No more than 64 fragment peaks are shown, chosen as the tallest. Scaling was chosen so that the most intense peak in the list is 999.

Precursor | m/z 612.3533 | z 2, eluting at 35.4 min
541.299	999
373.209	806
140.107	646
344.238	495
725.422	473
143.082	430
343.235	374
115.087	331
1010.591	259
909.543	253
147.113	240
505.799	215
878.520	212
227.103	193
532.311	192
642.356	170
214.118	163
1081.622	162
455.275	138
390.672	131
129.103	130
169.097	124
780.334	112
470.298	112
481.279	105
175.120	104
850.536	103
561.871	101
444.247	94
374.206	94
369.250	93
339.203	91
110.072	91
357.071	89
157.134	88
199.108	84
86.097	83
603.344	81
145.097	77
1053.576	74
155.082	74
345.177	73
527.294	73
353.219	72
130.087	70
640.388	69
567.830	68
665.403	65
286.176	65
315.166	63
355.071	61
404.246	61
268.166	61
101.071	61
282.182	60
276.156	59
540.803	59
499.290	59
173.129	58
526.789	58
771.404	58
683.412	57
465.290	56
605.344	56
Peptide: AAATK(prop)K(prop)PAPEK
Posterior probability: 0.90
Calculated monoisotopic mass: 1222.6921 Da
Intensity explained: 62%
Bonds covered: 9 of 10
Protein's organism: Homo sapiens
Stretches of unproven order: none
Fragment ions:
| m/z | ion |
|---|---|
| 115.09 | a(2) |
| 129.10 | y(1)-H2O |
| 130.09 | y(1)-NH3 |
| 143.08 | b(2) |
| 147.11 | y(1) |
| 169.10 | PA internal |
| 199.11 | PE-CO internal |
| 214.12 | b(3) |
| 227.10 | PE internal |
| 268.17 | TK(prop)-H2O internal |
| 276.16 | y(2) |
| 282.18 | K(prop)P internal |
| 286.18 | TK(prop) internal |
| 315.17 | b(4) |
| 353.22 | K(prop)PA internal |
| 369.25 | K(prop)K(prop) internal |
| 373.21 | y(3) |
| 444.25 | y(4) |
| 455.28 | y(7)^2 |
| 470.30 | TK(prop)K(prop) internal |
| 481.28 | b(5)-H2O |
| 499.29 | b(5) |
| 505.80 | y(8)^2 |
| 532.31 | y(9)-H2O^2 |
| 541.30 | y(5) |
| 567.83 | y(10)-H2O^2 |
| 603.34 | precursor-H2O^2 |
| 665.40 | b(6)-H2O |
| 683.41 | b(6) |
| 725.42 | y(6) |
| 909.54 | y(7) |
| 1010.59 | y(8) |
| 1081.62 | y(9) |

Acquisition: Source species: Homo sapiens. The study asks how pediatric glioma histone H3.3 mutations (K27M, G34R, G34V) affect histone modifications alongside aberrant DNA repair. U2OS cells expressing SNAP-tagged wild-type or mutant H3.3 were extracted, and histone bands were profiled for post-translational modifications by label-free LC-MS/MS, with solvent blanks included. Peptides were generated by digestion with trypsin. The fragmentation method was HCD, and the measurements were made on Q Exactive HF.